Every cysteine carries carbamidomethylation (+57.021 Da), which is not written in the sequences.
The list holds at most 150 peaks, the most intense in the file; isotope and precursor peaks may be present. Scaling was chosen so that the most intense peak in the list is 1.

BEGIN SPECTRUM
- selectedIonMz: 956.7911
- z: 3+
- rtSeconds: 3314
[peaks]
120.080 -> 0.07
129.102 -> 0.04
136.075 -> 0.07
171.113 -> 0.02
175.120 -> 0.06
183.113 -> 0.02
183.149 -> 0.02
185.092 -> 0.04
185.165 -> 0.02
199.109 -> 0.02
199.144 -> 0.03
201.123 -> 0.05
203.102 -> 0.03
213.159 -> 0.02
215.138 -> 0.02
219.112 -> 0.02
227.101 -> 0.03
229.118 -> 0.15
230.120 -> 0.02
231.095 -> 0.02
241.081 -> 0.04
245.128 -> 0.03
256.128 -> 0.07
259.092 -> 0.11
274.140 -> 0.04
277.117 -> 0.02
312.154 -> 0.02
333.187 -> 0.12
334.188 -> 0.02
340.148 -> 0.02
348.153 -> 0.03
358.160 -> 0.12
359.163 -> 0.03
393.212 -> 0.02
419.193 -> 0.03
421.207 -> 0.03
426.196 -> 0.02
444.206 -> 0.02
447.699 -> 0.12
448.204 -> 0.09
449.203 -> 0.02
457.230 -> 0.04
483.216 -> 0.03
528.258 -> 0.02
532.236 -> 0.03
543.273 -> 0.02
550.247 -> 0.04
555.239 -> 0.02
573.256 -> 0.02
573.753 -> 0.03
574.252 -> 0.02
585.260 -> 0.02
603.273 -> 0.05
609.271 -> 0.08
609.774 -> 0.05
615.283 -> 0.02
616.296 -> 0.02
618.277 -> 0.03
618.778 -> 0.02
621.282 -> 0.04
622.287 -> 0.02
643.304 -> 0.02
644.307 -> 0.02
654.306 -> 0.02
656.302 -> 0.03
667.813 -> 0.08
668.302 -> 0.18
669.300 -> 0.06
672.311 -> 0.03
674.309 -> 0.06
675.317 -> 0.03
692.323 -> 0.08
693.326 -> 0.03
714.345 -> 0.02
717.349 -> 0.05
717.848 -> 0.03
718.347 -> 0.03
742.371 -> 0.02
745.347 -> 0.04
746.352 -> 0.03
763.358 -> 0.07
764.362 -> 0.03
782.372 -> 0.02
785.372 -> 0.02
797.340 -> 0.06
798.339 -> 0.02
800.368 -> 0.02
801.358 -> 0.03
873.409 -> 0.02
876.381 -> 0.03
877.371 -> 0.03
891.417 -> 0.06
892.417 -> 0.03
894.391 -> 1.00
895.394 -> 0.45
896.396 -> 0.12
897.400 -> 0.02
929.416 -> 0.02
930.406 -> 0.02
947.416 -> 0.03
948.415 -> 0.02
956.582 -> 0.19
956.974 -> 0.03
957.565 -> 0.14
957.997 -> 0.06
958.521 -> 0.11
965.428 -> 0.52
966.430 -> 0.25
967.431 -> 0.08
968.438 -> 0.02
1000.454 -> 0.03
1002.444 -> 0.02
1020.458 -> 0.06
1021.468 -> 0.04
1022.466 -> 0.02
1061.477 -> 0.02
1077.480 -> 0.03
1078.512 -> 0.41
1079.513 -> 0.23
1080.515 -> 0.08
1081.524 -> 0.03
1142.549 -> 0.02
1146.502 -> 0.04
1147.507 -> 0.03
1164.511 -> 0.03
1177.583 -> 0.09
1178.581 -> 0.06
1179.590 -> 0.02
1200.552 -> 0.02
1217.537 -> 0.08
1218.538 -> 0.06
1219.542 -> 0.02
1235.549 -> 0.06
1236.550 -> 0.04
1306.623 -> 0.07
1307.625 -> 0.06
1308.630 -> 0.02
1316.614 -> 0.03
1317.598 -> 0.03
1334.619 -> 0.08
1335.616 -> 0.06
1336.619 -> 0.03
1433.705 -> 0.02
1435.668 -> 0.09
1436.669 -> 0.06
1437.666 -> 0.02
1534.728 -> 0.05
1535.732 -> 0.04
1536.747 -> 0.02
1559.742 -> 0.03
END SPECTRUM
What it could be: {"TTAFEAAAQEGSAVVEEVIAPEGYDASR": "99%"}
PTMs: none; Theoretical neutral mass: 2867.3461 Da; Intensity explained: 81%; Backbone bonds with an ion: 23 of 27; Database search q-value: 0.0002; Measured neutral mass: 2867.351 Da; Residues whose order the peaks leave open: G23-D25, A26-S27
Peak labels: 894.391: y8, 965.428: y9, 895.394: y8 isotope, 1078.512: y10, 966.430: y9 isotope, 1079.513: y10 isotope, 668.302: y6, 229.118: int(VE), 358.160: int(VEE), 447.699: y8 2+, 896.396: y8 2nd isotope, 333.187: y3, 259.092: int(EE), 1177.583: y11, 448.204: y8 2+ isotope, 1435.668: y13, 1217.537: b13-H2O, 692.323: b7, 967.431: y9 2nd isotope, 1334.619: b14, 1080.515: y10 2nd isotope, 120.080: F immonium, 1306.623: y12, 763.358: b8, 256.128: b3-H2O, 136.075: Y immonium, 1436.669: y13 isotope, 1235.549: b13, 674.309: b7-H2O, 1178.581: y11 isotope, 1335.616: b14 isotope, 669.300: y6 isotope, 1020.458: b10, 175.120: y1, 1218.538: b13-H2O isotope, 1307.625: y12 isotope, 797.340: y7, 891.417: b9, 201.123: int(VE-CO), 1534.728: y14, 603.273: b6-H2O, 621.282: b6, 745.347: b8-H2O, 1146.502: b12-H2O, 274.140: b3, 550.247: b5, 1236.550: b13 isotope, 185.092: b2-H2O, 1535.732: y14 isotope, 241.081: int(EE-H2O), 1021.468: b10 isotope, 457.230: int(VVEE), 227.101: int(PE), 877.371: y8-NH3, 203.102: b2, 421.207: b4, 199.144: int(VV), 947.416: y9-H2O, 348.153: int(AFE), 1317.598: b14-NH3, 675.317: b7-H2O isotope, 892.417: b9 isotope, 483.216: y9 2+, 1077.480: b11, 359.163: int(VEE) isotope, 693.326: b7 isotope, 532.236: b5-H2O, 1164.511: b12, 1081.524: y10 3rd isotope, 764.362: b8 isotope, 1147.507: b12-H2O isotope, 1316.614: b14-H2O, 1336.619: b14 2nd isotope, 419.193: int(AFEA), 876.381: y8-H2O, 746.352: b8-H2O isotope, 948.415: y9-H2O isotope, 340.148: int(VEE-H2O), 798.339: y7 isotope, 1437.666: y13 2nd isotope, 622.287: b6 isotope, 1179.590: y11 2nd isotope, 213.159: int(VI), 1219.542: b13-H2O 2nd isotope, 897.400: y8 3rd isotope, 873.409: b9-H2O, 393.212: a4, 1002.444: b10-H2O, 230.120: int(VE) isotope, 171.113: int(AV), 185.165: int(VI-CO), 219.112: int(AF), 449.203: int(TAFE), 277.117: int(FE), 1308.630: y12 2nd isotope, 1536.747: y14 2nd isotope, 334.188: y3 isotope, 231.095: int(EE-CO), 1061.477: y10-NH3, 1022.466: b10 2nd isotope, 968.438: y9 3rd isotope

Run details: Sample details: organism: human gut metagenome; material: feces (ex vivo cultured gut microbiota). The peptides result from digestion with trypsin. Measured on Orbitrap Exploris 480 (HCD).